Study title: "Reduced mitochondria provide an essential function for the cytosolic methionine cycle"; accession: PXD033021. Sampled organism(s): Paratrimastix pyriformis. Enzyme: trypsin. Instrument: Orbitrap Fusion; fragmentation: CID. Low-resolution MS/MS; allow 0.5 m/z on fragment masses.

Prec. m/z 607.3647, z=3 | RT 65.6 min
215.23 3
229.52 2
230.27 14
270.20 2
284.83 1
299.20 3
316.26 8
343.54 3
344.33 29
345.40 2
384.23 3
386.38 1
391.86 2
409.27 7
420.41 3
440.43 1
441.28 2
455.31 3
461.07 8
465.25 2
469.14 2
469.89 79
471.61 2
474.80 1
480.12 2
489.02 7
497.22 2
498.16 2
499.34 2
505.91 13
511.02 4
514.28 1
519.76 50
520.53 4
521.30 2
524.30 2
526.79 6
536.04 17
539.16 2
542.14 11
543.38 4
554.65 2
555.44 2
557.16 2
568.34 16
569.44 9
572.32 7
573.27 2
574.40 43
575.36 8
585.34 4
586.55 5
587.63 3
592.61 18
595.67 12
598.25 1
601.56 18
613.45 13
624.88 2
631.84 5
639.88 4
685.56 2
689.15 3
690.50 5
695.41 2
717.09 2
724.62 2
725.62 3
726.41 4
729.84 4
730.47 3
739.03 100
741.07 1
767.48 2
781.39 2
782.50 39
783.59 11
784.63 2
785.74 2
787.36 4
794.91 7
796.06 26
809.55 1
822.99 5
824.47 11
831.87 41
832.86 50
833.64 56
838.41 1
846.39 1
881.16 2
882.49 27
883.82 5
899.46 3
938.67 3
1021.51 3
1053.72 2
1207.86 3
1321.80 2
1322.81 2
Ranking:
  (+229.16)-NPTAPGDRPIK(+229.16)PV (confidence 0.99)
Mods: a TMT 6/10/11-plex tag on the N-terminus and a TMT 6/10/11-plex tag on K11
Theoretical neutral mass: 1819.0722 Da
Precursor error: +0.1 ppm
Explained intensity: 49%
Observed mass: 1819.072 Da
Termini: one end was not made by the enzyme
Marked peaks:
  739.03 y12^2
  469.89 y6^2
  519.76 b8^2
  782.50 y5
  344.33 b1
  882.49 b7
  601.56 parent-H2O^3
  536.04 b11^3
  568.34 b9^2
  613.45 b4
  783.59 y5 13C
  542.14 b3
  316.26 a1
  572.32 y3
  690.50 y11^2
  639.88 y10^2
  215.23 y2
  938.67 y6
  1207.86 y9
  384.23 b6^2
  524.30 b3-H2O
  767.48 b6
  573.27 y3 13C